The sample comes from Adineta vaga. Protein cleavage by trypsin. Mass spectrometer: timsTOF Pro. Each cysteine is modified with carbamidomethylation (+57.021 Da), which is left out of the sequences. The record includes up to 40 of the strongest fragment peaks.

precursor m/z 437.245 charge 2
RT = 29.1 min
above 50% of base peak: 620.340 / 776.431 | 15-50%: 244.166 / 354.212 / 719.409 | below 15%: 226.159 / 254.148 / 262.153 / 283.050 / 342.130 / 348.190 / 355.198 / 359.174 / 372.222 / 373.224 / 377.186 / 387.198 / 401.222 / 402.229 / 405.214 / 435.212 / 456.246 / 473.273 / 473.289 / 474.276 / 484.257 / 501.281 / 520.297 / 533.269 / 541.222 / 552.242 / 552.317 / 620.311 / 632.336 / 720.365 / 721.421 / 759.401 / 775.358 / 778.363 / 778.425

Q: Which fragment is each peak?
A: y_2 +PK (244.166), y_3 +Q (372.222), y_4 +T (473.273), y_5 +F (620.340), y_6 +V (719.409), y_7 +G (776.431), b_3 +PGV (254.148), b_4 +F (401.222), y_3-H2O (354.212), y_3-NH3 (355.198), y_4-NH3 (456.246), y_7-NH3 (759.401), b_5-H2O (484.257), a_4 (373.224), int. VFT (348.190), int. GVFT (405.214)

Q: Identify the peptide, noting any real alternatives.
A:
- PGVFTQPK (prob. 99%)

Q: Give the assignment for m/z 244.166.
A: m/z 244.166 = y_2; the last 2 residues (PK), charge 1+.

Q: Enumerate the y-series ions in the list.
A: y2, y3, y4, y5, y6 and y7.

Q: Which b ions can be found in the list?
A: b3 and b4.

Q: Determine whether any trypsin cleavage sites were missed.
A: No.